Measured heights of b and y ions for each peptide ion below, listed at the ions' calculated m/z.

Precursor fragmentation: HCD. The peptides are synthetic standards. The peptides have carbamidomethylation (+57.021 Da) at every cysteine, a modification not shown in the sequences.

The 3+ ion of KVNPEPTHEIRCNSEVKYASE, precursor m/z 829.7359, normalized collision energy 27
[148.060, 72] <y1>
[228.171, 145] <b2>
[235.092, 290] <y2>
[306.130, 87] <y3>
[342.214, 347] <b3>
[469.193, 145] <y4>
[568.309, 188] <b5>
[597.288, 217] <y5>
[696.356, 145] <y6>
[728.348, 608] <y12 2+>
[788.388, 58] <b13 2+>
[831.904, 72] <b14 2+>
[896.426, 550] <b15 2+>
[911.923, 174] <y15 2+>
[912.431, 87] <y8>
[945.960, 840] <b16 2+>
[960.449, 811] <y16 2+>
[1010.007, 622] <b17 2+>
[1024.971, 87] <y17 2+>
[1032.511, 87] <b9>
[1073.497, 999] <y18 2+>
[1127.058, 72] <b19 2+>
[1130.519, 579] <y19 2+>
[1180.053, 188] <y20 2+>

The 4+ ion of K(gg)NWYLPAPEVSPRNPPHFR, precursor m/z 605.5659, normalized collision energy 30
[175.119, 40] <y1>
[357.188, 30] <b2>
[410.211, 10] <b5 2+>
[458.737, 20] <b6 2+>
[478.253, 310] <y12 3+>
[501.932, 10] <y13 3+>
[510.778, 20] <y8 2+>
[534.283, 70] <y14 3+>
[543.267, 40] <b3>
[554.294, 40] <y9 2+>
[603.828, 200] <y10 2+>
[653.352, 40] <y5>
[668.349, 120] <y11 2+>
[706.331, 220] <b4>
[716.876, 999] <y12 2+>
[752.394, 170] <y13 2+>
[767.395, 20] <y6>
[800.921, 889] <y14 2+>
[819.415, 220] <b5>
[857.463, 50] <y15 2+>
[938.995, 20] <y16 2+>
[987.505, 40] <b7>

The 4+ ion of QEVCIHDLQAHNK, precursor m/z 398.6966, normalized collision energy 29
[147.113, 230] <y1>
[199.611, 110] <y3 2+>
[235.130, 60] <y4 2+>
[258.108, 60] <b2>
[261.156, 529] <y2>
[321.498, 150] <y8 3+>
[355.701, 90] <y6 2+>
[359.193, 110] <y9 3+>
[384.179, 60] <b6 2+>
[398.215, 999] <y3>
[412.536, 450] <y10 3+>
[413.214, 190] <y7 2+>
[445.559, 100] <y11 3+>
[469.252, 460] <y4>
[481.744, 849] <y8 2+>
[482.558, 220] <b12 3+>
[498.234, 110] <b8 2+>
[538.286, 270] <y9 2+>
[597.310, 180] <y5>
[618.301, 619] <y10 2+>
[710.394, 140] <y6>
[767.350, 60] <b6>
[825.421, 250] <y7>
[962.480, 100] <y8>

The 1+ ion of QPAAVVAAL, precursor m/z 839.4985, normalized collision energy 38
[132.102, 200] <y1>
[203.139, 400] <y2>
[226.119, 699] <b2>
[297.156, 999] <b3>
[368.193, 899] <b4>
[467.261, 899] <b5>
[566.330, 200] <b6>
[637.367, 100] <b7>
[708.404, 300] <b8>

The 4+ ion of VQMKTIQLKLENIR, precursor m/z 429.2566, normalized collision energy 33
[175.119, 170] <y1>
[228.134, 160] <b2>
[266.148, 10] <y4 2+>
[288.203, 60] <y2>
[322.690, 20] <y5 2+>
[386.737, 160] <y6 2+>
[402.246, 200] <y3>
[443.279, 70] <y7 2+>
[452.617, 50] <y11 3+>
[487.270, 20] <b4>
[496.297, 40] <y12 3+>
[507.309, 90] <y8 2+>
[531.289, 480] <y4>
[563.851, 130] <y9 2+>
[588.317, 30] <b5>
[592.365, 10] <b10 2+>
[614.375, 350] <y10 2+>
[644.373, 999] <y5>
[678.422, 300] <y11 2+>
[743.942, 10] <y12 2+>
[772.468, 450] <y6>
[885.552, 240] <y7>
[1013.610, 130] <y8>
[1126.694, 20] <y9>
[1227.742, 10] <y10>

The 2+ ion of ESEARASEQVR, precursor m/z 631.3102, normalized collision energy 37
[175.119, 799] <y1>
[217.082, 140] <b2>
[274.187, 90] <y2>
[346.124, 80] <b3>
[402.246, 200] <y3>
[458.752, 999] <y8 2+>
[531.289, 140] <y4>
[566.789, 420] <y10 2+>
[573.263, 160] <b5>
[618.321, 240] <y5>
[689.358, 519] <y6>
[860.374, 340] <b8>
[988.433, 390] <b9>
[1087.501, 190] <b10>

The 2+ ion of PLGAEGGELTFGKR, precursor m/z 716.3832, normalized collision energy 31
[175.119, 220] <y1>
[211.144, 440] <b2>
[268.166, 440] <b3>
[303.214, 20] <y2>
[339.203, 310] <b4>
[360.235, 100] <y3>
[468.245, 250] <b5>
[482.764, 50] <y9 2+>
[507.304, 100] <y4>
[525.267, 30] <b6>
[547.285, 80] <y10 2+>
[582.288, 10] <b7>
[582.804, 80] <y11 2+>
[608.352, 180] <y5>
[611.315, 549] <y12 2+>
[667.857, 410] <y13 2+>
[711.331, 60] <b8>
[721.436, 200] <y6>
[824.415, 30] <b9>
[850.478, 80] <y7>
[907.500, 190] <y8>
[925.463, 20] <b10>
[964.521, 749] <y9>
[1093.564, 470] <y10>
[1164.601, 160] <y11>
[1221.622, 999] <y12>
[1257.647, 20] <b13>
[1334.706, 150] <y13>

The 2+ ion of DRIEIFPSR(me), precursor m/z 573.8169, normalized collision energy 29
[189.135, 90] <y1>
[272.135, 50] <b2>
[373.219, 40] <y3>
[514.262, 50] <b4>
[516.303, 999] <y8 2+>
[520.288, 70] <y4>
[627.346, 30] <b5>
[633.372, 80] <y5>
[762.414, 70] <y6>
[774.414, 80] <b6>
[875.499, 90] <y7>
[958.499, 70] <b8>

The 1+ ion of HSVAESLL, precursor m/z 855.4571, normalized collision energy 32
[225.098, 999] <b2>
[324.167, 699] <b3>
[395.204, 539] <b4>
[524.246, 559] <b5>
[611.278, 440] <b6>
[724.362, 350] <b7>

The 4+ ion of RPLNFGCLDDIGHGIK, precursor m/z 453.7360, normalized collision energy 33
[147.113, 140] <y1>
[227.642, 20] <y4 2+>
[241.148, 30] <b4 2+>
[254.161, 310] <b2>
[256.153, 20] <y5 2+>
[260.197, 30] <y2>
[312.695, 80] <y6 2+>
[314.682, 30] <b5 2+>
[317.218, 170] <y3>
[343.193, 70] <b6 2+>
[367.245, 310] <b3>
[370.208, 50] <y7 2+>
[376.522, 20] <y10 3+>
[427.722, 150] <y8 2+>
[454.277, 200] <y4>
[481.288, 999] <b4>
[484.264, 130] <y9 2+>
[511.299, 320] <y5>
[564.279, 60] <y10 2+>
[592.790, 50] <y11 2+>
[624.383, 160] <y6>
[628.357, 50] <b5>
[651.319, 20] <b11 2+>
[685.378, 140] <b6>
[739.410, 140] <y7>
[845.409, 30] <b7>
[854.437, 260] <y8>
[967.521, 90] <y9>

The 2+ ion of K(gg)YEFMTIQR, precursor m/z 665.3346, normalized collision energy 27
[175.119, 230] <y1>
[303.178, 120] <y2>
[406.208, 170] <b2>
[416.262, 90] <y3>
[517.309, 270] <y4>
[535.251, 220] <b3>
[648.350, 290] <y5>
[795.418, 609] <y6>
[924.461, 999] <y7>
[1087.524, 410] <y8>